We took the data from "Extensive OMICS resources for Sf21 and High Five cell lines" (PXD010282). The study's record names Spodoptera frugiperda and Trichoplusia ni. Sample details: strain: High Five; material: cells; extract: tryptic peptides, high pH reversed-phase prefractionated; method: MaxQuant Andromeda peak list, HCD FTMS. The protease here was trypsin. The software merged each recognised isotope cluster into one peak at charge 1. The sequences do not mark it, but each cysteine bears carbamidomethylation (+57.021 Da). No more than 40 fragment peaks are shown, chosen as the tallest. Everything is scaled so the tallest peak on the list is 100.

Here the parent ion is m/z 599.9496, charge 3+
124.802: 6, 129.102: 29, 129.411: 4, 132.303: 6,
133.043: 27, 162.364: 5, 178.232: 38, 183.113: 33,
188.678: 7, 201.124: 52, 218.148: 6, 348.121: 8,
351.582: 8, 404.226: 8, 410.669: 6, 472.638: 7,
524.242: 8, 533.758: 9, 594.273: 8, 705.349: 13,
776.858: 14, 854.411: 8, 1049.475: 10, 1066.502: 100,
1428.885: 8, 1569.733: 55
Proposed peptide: EVCSQKPDAQNHWAK
Probability correct: 90%
Competing matches: nothing close
Formula: C76H116N24O25S; Mass error: +0.3 ppm; Explained intensity: 70%; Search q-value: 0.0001; Order not fixed by the main ion series: E1-V2, S4-K6, P7-D8, A9-H12, A14-K15
Ion assignments: 129.102 [y_1-18] | 133.043 [imm. C(cam)] | 201.124 [a_2] | 218.148 [y_2] | 404.226 [y_3] | 533.758 [y_9^2] | 594.273 [precursor-17^3] | 705.349 [y_12^2] | 776.858 [y_13-17^2] | 854.411 [y_7] | 1049.475 [y_9-17] | 1066.502 [y_9] | 1569.733 [y_13]